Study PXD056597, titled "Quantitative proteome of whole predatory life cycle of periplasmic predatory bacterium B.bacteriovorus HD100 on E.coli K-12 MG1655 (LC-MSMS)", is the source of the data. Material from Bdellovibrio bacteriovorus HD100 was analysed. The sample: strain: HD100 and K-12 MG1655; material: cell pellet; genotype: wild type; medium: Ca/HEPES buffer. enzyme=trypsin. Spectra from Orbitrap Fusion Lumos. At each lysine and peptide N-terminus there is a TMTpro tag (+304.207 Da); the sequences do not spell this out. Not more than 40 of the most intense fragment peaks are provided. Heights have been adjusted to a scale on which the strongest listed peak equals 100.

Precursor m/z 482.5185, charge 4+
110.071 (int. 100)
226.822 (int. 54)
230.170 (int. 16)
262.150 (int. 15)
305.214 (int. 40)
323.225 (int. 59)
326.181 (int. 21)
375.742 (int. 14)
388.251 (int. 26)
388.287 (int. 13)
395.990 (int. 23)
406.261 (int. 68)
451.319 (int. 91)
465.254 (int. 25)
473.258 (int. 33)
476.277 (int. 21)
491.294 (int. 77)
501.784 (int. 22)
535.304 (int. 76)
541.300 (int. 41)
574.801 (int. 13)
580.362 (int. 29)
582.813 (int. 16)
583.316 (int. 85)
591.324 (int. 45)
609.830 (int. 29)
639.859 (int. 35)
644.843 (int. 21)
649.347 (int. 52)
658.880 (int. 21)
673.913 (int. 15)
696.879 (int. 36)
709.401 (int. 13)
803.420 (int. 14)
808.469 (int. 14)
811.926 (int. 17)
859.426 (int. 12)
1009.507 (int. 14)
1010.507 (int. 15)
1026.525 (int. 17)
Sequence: TENLYRHEEK
How sure: confident
Alternatives: none found
Precursor error: -0.4 ppm
Species: Bdellovibrio bacteriovorus
Precursor neutral mass: 1926.045 Da
Assigned peaks:
H immonium: 110.071
y1: 451.319
y6^2: 583.316
b2: 535.304
b1: 406.261
b3: 649.347
b6^2: 541.300
cleaved tag: 305.214
y8^2: 696.879
y7^2: 639.859
y2: 580.362
b7^2: 609.830
y5^2: 501.784
y6-17^2: 574.801
y3: 709.401